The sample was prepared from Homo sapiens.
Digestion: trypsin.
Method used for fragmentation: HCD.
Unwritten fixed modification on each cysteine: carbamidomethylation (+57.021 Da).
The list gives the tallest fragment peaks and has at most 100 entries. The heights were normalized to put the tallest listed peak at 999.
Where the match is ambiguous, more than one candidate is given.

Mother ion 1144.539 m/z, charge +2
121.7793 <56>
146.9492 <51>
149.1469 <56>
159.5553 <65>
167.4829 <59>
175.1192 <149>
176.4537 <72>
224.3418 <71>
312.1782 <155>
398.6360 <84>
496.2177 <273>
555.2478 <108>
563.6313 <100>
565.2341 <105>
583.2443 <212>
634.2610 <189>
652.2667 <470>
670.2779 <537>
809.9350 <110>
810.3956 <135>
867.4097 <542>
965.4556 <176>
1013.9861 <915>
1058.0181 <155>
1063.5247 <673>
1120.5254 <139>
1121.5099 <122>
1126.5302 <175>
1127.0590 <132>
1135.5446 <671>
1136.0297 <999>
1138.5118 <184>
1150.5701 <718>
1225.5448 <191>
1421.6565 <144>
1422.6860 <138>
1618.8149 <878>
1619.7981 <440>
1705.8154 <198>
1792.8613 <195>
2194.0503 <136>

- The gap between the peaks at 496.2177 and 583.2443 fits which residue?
  Measured gap 87.0266 versus residue mass 87.0320: a match to serine (S).

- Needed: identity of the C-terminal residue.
  It is arginine (R).

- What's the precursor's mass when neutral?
  Subtract 1.00728 from the m/z and multiply the result by 2: 2287.063 Da.

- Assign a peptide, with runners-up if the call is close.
    SSSPHSSPGNTVSPVGPGSQEHR 99%

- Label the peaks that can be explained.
  175.1192,y1+
312.1782,y2+
496.2177,b5+
565.2341,b6-H2O+
583.2443,b6+
652.2667,b7-H2O+
670.2779,b7+
810.3956,y7+
867.4097,y8+
965.4556,y19++
1013.9861,y20++
1063.5247,y10+
1135.5446,prec-H2O++
1136.0297,prec-NH3++
1138.5118,b12+
1150.5701,y11+
1225.5448,b13+
1421.6565,b15+
1618.8149,y16+
1705.8154,y17+
1792.8613,y18+

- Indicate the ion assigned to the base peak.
  m/z 1136.0297 is labelled prec-NH3++, which refers to the whole peptide after loss of ammonia.